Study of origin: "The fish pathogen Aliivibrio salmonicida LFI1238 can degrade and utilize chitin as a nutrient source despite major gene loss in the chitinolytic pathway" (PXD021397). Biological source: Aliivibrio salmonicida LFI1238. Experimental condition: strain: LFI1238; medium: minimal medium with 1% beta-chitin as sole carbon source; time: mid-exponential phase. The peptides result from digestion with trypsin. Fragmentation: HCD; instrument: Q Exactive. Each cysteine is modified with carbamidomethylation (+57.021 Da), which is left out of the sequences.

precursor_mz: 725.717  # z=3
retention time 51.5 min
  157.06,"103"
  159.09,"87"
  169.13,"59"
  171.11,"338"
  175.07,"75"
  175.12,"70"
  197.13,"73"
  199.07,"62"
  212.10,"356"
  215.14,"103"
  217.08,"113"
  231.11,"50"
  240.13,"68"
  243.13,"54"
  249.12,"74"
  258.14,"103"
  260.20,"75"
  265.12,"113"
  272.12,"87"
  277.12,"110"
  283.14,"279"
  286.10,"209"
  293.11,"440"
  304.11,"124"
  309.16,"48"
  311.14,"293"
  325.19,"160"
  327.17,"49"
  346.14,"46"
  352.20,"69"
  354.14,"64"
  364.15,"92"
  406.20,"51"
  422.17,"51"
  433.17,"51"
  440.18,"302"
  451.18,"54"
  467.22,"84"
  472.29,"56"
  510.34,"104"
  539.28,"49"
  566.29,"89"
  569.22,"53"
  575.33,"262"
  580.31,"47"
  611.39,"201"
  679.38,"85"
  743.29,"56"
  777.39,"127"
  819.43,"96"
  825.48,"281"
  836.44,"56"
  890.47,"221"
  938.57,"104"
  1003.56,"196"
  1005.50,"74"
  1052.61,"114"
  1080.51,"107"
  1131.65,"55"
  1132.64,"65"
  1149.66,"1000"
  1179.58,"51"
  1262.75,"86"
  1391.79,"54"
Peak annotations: y2 = 260.20; y4 = 510.34; y5 = 611.39; y7 = 825.48; y8 = 938.57; y9 = 1052.61; y10 = 1149.66; y10++ = 575.33; y11 = 1262.75; y12 = 1391.79; b2 = 171.11; b3 = 258.14; y10-H2O = 1131.65; y10-NH3 = 1132.64; b3-H2O = 240.13; b4-H2O = 327.17; internal-SSE-H2O = 286.10; internal-SSE = 304.11; internal-IPN = 325.19; internal-SEF-H2O = 346.14; internal-THL = 352.20; internal-DTH = 354.14; internal-SEF = 364.15; internal-YEI = 406.20; internal-EFY-H2O = 422.17; internal-EFY = 440.18; internal-SSEF = 451.18; internal-DTHL = 467.22; internal-PNIVD = 539.28; internal-EFYE = 569.22
Rank 1: GISSEFYEIPNIVDTHLIK (prob. 0.99)
Modified residues: none
Formula: C100H155N23O31
Backbone bonds with an ion: 11 of 18
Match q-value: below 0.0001
Protein: Exported protein (VSAL_I1830, B6ENM2)
Residues: 52-70
Order not fixed by the main ion series: G1-I2, S4-Y7, V13-D14, H16-L17, I18-K19